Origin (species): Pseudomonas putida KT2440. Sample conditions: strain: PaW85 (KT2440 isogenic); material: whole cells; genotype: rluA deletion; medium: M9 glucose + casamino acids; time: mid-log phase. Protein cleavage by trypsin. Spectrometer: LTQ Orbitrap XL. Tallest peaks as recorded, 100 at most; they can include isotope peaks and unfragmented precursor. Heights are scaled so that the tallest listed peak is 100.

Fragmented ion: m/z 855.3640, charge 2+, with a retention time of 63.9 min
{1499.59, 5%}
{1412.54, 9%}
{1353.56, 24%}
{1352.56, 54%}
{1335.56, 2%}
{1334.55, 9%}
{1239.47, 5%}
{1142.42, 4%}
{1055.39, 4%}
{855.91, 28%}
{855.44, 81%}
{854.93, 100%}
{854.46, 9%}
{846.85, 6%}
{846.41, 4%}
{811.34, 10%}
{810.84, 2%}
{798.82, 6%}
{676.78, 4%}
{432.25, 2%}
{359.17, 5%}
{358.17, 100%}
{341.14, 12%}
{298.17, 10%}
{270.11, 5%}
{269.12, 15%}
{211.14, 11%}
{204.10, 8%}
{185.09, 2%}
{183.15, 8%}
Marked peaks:
| m/z | ion |
|---|---|
| 204.10 | y2 |
| 358.17 | y4 |
| 1412.54 | y14 |
| 1499.59 | y15 |
| 798.82 | y16^2 |
| 211.14 | b2 |
| 298.17 | b3 |
| 1352.56 | b13 |
| 676.78 | b13^2 |
| 810.84 | b16^2 |
| 341.14 | y4-NH3 |
| 1334.55 | b13-H2O |
| 183.15 | a2 |
| 846.85 | parent-NH3^2 |
| 185.09 | int. PS |
| 269.12 | int. PGN |
| 359.17 | y4 13C |
| 1335.56 | b13-H2O 13C |
| 1353.56 | b13 13C |
First choice: LPSPTDSEHGDSEPGNA
P(correct): 90%
Theoretical neutral mass: 1708.7176 Da
Error: -2.4 ppm
Share of listed intensity explained: 54%
Backbone bonds with an ion: 6 of 16
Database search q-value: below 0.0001
Source protein: RNA-binding protein Hfq (hfq, Q88DD3)
Species: Pseudomonas putida
Observed mass: 1708.713 Da
Order not shown by the fragments: P4-E13, P14-G15